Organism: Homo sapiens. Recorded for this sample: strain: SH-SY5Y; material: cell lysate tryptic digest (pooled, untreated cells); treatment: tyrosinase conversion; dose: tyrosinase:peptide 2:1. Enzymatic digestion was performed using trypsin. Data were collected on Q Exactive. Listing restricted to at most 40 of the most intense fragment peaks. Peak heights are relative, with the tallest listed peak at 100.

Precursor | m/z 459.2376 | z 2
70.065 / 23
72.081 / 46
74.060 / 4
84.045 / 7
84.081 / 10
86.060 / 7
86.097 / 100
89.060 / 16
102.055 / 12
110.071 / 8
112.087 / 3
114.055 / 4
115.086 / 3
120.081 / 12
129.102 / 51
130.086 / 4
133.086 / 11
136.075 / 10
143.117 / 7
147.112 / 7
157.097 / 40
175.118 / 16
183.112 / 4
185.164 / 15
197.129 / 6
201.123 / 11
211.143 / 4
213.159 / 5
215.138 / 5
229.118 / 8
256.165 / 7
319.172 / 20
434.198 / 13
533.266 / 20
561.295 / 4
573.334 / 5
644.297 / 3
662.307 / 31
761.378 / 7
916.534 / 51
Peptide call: (carb)-LVEVDSGR
Reliability: 0.90
PTMs: carbamylation on the N-terminus
Calculated mass: 916.4614 Da
Matched intensity: 64%
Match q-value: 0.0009
From protein: Lamin-B1 (LMNB1, P20700)
Protein positions: 227-234
Precursor neutral mass: 916.461 Da
Identified fragments: 175.12 is y1, 319.17 is y3, 434.20 is y4, 533.27 is y5, 662.31 is y6, 761.38 is y7, 157.10 is b1, 256.17 is b2, 644.30 is y6-H2O, 129.10 is a1, 201.12 is int VE-CO, 229.12 is int VE, 72.08 is imm(V), 84.05 is imm(E-H2O), 86.10 is imm(L/I), 102.06 is imm(E), 112.09 is imm(R-NH3)